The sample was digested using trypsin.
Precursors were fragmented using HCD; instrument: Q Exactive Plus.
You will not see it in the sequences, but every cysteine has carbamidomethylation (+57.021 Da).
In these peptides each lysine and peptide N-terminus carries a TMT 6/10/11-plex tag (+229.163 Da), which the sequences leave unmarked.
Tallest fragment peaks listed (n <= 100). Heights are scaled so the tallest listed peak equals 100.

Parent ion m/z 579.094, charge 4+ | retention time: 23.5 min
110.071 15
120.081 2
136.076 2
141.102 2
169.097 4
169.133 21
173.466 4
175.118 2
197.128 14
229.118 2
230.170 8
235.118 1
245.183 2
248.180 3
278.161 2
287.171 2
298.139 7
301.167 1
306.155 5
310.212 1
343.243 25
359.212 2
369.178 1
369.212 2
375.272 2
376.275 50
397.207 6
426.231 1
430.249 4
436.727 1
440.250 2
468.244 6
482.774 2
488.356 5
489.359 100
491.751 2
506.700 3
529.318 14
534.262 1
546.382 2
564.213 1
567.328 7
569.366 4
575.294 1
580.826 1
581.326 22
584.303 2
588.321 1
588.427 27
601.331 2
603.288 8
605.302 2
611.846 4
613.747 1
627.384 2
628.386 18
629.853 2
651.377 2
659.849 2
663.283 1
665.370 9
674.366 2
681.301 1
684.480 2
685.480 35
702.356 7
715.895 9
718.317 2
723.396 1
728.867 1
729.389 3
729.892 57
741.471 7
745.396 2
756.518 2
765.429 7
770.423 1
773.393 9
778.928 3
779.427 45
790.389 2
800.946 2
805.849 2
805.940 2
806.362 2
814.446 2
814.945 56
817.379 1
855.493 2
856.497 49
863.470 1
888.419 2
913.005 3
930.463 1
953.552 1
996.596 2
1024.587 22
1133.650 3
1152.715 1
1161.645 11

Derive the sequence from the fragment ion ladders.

Taking the precursor at m/z 579.094 with its charge of 4+, we get a neutral mass of 2312.347 Da.

Reading the y ions from the C-terminus, with water plus a proton (19.018) as the start:
y1 376.275: +357.257 = K(+229.16)
y2 489.359: +113.084 = L/I
y3 588.427: +99.068 = V
y4 685.480: +97.053 = P
y5 756.518: +71.038 = A
y ion 1152.715: +396.197 = a gap of unknown composition
Difference between MH+ and the last y ion: 1160.64 = a gap of unknown composition

For the b series, read from the N-terminus and start from a proton (1.007):
b1 359.212: +358.205 = E with the terminal +229.16
b2 430.249: +71.037 = A
b3 529.318: +99.069 = V
b4 628.386: +99.068 = V
b5 741.471: +113.085 = L/I
b6 856.497: +115.026 = D
b7 953.552: +97.055 = P
b8 1024.587: +71.035 = A
b9 1161.645: +137.058 = H

These singly charged ions give only part of the sequence: EAVVLDPAH[396.197 Da]APVLK. L is written for L/I.

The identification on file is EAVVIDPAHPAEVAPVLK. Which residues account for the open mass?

396.197: PAEV, 396.201 by calculation
Its calculated mass is 2312.351 Da, and the precursor gives 2312.347.

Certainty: 99%
Assigned peaks: 489.359 is y(2); 729.892 is b(12)(2+); 814.945 is b(14)(2+); 376.275 is y(1); 856.497 is b(6); 779.427 is b(13)(2+); 685.480 is y(4); 588.427 is y(3); 343.243 is y(4)(2+); 581.326 is b(9)(2+); 1024.587 is b(8); 169.133 is internal-PV-CO; 628.386 is b(4); 110.071 is imm H; 197.128 is internal-PV; 529.318 is b(3); 1161.645 is b(9); 665.370 is b(11)(2+); 603.288 is internal-PAHPAE; 230.170 is cleaved tag; 741.471 is b(5); 298.139 is internal-PAE; 397.207 is internal-IDPA; 468.244 is internal-PAEVA; 306.155 is internal-PAH; 169.097 is internal-PA; 430.249 is b(2); 1133.650 is a(9); 913.005 is b(16)(2+); 629.853 is b(10)(2+); 245.183 is y(2)(2+); 805.940 is b(14)-H2O(2+); 229.118 is internal-ID; 359.212 is b(1); 756.518 is y(5); 141.102 is internal-PA-CO; 996.596 is a(8); 863.470 is b(15)(2+); 310.212 is internal-PVL; 770.423 is b(13)-H2O(2+); 953.552 is b(7); 235.118 is internal-HP; 1152.715 is y(9)